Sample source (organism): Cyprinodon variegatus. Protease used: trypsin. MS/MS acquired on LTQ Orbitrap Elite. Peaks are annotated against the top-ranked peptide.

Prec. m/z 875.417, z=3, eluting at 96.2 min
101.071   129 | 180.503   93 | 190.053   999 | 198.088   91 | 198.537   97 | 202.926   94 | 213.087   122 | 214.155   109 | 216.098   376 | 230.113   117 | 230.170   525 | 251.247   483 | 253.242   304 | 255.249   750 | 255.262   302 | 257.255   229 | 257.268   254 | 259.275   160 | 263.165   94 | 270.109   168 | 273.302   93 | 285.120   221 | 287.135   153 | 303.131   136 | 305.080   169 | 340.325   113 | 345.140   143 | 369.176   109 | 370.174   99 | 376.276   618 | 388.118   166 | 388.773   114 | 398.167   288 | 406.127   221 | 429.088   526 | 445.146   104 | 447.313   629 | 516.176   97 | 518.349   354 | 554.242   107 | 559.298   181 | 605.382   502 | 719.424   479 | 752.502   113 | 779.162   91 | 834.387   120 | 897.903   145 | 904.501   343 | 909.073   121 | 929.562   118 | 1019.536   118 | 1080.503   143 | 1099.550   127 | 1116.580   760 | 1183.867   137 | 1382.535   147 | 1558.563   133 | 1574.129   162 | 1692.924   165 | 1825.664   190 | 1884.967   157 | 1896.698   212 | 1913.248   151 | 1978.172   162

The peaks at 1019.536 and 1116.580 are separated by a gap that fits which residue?
Gap 97.044: proline (P), residue mass 97.053.

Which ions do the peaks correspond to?
376.276 y1 +K(tmt)
447.313 y2 +A
518.349 y3 +A
605.382 y4 +S
719.424 y5 +N
904.501 y7 +GQ
1019.536 y8 +D
1116.580 y9 +P
190.053 b1 +(ac)-M(ox)
305.080 b2 +D
406.127 b3 +T
1099.550 y9-NH3
388.118 b3-H2O
516.176 b4-H2O
230.113 int. SAA
270.109 int. PDG
285.120 int. QSS-H2O
303.131 int. QSS
345.140 int. DTQ
398.167 int. PDGQ
101.071 immonium Q
230.170 intact tag

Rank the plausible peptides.
(ac)-M(ox)DTQSSQISSSQGLPDGQNSAAK(tmt) - 99%

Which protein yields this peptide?
Reticulon (A0A3Q2D1H2), residues 1 to 23.

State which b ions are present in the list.
b1, b2 and b3.

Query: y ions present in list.
y1, y2, y3, y4, y5, y7, y8 and y9.